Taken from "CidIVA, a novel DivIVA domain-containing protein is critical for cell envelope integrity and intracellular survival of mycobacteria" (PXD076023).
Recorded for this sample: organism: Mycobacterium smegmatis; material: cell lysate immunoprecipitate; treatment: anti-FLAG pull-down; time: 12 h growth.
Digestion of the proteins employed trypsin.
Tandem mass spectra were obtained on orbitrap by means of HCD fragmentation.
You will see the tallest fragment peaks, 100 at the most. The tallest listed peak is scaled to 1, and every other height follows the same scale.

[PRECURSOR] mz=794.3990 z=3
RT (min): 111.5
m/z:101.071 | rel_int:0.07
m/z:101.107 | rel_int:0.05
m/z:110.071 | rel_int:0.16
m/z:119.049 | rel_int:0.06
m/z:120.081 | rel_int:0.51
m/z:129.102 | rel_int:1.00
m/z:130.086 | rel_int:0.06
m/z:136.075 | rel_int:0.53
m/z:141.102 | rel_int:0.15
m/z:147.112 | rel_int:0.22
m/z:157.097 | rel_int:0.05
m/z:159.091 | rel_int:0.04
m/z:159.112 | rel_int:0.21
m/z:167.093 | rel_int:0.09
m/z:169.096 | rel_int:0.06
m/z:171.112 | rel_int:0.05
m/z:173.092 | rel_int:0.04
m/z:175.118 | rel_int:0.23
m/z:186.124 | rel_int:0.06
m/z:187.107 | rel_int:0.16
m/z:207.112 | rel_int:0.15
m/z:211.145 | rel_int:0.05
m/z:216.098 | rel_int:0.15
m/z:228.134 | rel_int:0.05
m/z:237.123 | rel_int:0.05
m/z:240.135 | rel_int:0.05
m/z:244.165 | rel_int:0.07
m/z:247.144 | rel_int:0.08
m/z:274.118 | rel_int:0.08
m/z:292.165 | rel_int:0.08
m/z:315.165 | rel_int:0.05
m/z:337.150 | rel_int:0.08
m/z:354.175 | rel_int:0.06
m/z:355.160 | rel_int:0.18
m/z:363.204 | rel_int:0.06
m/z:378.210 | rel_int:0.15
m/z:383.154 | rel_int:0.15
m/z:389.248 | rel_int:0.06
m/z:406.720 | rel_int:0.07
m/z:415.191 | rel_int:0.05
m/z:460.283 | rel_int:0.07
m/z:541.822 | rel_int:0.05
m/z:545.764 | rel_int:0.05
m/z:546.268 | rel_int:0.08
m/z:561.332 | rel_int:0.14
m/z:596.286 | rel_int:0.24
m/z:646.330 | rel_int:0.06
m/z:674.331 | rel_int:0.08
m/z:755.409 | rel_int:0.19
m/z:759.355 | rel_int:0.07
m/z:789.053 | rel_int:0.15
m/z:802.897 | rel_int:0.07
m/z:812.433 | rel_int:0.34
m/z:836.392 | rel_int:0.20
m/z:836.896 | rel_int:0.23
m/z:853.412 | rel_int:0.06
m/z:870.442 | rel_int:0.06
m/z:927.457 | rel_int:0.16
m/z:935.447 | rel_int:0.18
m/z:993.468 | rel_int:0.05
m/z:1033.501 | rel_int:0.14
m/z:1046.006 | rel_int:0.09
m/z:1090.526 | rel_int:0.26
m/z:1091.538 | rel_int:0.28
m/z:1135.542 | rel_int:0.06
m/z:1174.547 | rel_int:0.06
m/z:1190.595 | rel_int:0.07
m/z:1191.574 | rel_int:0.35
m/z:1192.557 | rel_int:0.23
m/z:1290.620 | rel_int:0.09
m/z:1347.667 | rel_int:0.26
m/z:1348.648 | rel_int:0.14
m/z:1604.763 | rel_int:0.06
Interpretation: KYSQGNVSAVGVTYDGH[Carbamidomethyl]TALTR
How sure: fairly confident
Modifications: carbamidomethylation on H17
Molecular formula: C102H161N31O35
Theoretical neutral mass: 2380.1771 Da
Precursor error: -0.8 ppm
Cleavages seen: 14 of 21
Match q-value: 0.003
Precursor neutral mass: 2380.175 Da
Peak annotations:
101.071: Q immonium
101.107: a1
110.071: H immonium
129.102: int. VG-CO
136.075: Y immonium
157.097: int. VG
159.112: int. VS-CO
169.096: int. VS-H2O
171.112: int. AV
173.092: int. TA
175.118: y1
186.124: y3-H2O^2
187.107: int. VS
216.098: int. SQ
228.134: int. AVG
292.165: b2
315.165: int. SAVG
378.210: y6^2
389.248: y3
406.720: y7^2
460.283: y4
545.764: y9^2
546.268: b11^2
561.332: y5
596.286: y10^2
646.330: b13^2
674.331: y12^2
755.409: y6
802.897: y15^2
812.433: y7
927.457: y8
935.447: b9
993.468: y19-NH3^2
1090.526: y9
1091.538: b11
1174.547: y10-NH3
1190.595: b12
1191.574: y10
1290.620: y11
1347.667: y12